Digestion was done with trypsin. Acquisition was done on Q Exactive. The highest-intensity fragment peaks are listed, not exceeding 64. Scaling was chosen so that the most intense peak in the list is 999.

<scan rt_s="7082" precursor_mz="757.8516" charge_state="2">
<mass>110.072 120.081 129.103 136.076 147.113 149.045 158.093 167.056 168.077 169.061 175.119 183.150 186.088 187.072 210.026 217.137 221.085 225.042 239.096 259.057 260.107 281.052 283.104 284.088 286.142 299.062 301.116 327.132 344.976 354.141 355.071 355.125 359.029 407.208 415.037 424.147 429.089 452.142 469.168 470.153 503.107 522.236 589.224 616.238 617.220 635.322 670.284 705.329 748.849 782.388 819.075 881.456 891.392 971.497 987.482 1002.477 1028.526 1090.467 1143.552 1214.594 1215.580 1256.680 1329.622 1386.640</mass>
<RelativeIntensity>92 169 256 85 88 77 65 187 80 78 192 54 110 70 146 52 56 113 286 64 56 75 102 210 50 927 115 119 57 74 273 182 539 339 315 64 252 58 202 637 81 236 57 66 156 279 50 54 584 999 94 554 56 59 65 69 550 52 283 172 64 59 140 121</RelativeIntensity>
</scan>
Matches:
1) QGDADFVFLDMTR (prob. 99%)
Formula: C66H99N17O22S
Calculated mass: 1513.6871 Da
Error: +1.0 ppm
Intensity explained: 57%
Backbone bonds with an ion: 11 of 12
Neutral mass: 1513.689 Da
Marked peaks: 175.119 (y1), 407.208 (y3), 522.236 (y4), 635.322 (y5), 782.388 (y6), 881.456 (y7), 1028.526 (y8), 1143.552 (y9), 1214.594 (y10), 1329.622 (y11), 1386.640 (y12), 186.088 (b2), 301.116 (b3), 168.077 (b2-H2O), 169.061 (b2-NH3), 283.104 (b3-H2O), 284.088 (b3-NH3), 354.141 (b4-H2O), 355.125 (b4-NH3), 469.168 (b5-H2O), 470.153 (b5-NH3), 616.238 (b6-H2O), 617.220 (b6-NH3), 158.093 (a2), 748.849 (precursor-H2O^2+), 187.072 (int DA), 120.081 (immonium F)